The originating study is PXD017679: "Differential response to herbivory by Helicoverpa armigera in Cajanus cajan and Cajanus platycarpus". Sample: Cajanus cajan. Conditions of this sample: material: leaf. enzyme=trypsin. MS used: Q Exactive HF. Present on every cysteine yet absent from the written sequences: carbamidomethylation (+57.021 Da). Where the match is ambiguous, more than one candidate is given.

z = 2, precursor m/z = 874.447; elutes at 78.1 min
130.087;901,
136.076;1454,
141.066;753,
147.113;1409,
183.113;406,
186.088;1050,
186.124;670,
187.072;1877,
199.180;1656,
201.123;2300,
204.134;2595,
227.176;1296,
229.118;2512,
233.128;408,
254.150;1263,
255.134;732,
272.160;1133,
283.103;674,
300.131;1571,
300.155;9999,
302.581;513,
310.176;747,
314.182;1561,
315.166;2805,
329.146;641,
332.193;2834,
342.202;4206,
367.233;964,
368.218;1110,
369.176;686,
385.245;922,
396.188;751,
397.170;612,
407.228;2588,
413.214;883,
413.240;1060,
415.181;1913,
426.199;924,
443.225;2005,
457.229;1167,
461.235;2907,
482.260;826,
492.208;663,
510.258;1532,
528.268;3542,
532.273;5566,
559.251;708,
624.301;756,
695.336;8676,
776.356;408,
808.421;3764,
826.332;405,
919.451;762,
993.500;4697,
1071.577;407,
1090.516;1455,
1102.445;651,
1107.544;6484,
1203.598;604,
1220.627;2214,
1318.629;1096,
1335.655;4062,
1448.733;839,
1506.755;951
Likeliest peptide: ADLLDINGQIYAEQGK, high
Mods: none; Theoretical neutral mass: 1746.8788 Da; Protein: NADP-MDH (KK1_023087, A0A151T104); Protein positions: 168-183; Residues the ladder does not order: A1-D2, G8-Q9
Explained peaks: 300.16 is b3 | 695.34 is y6 | 1107.54 is y10 | 532.27 is y5 | 993.50 is y9 | 342.20 is internal DLL | 1335.66 is y12 | 808.42 is y7 | 528.27 is b5 | 461.24 is y4 | 332.19 is y3 | 315.17 is y3-NH3 | 204.13 is y2 | 229.12 is internal DL | 201.12 is internal DL-CO | 1220.63 is y11 | 443.23 is y4-H2O | 187.07 is b2 | 199.18 is internal LL-CO | 300.13 is internal NGQ | 314.18 is y3-H2O | 510.26 is b5-H2O | 1090.52 is y10-NH3 | 136.08 is imm. Y | 147.11 is y1 | 227.18 is internal LL | 457.23 is internal DLLD | 272.16 is a3 | 1318.63 is y12-NH3 | 413.24 is b4 | 186.09 is internal GQ | 385.25 is a4 | 130.09 is y1-NH3 | 413.21 is internal INGQ | 1448.73 is y13 | 919.45 is y8-NH3 | 186.12 is y2-H2O | 492.21 is internal YAEQ | 329.15 is internal AEQ | 1203.60 is y11-NH3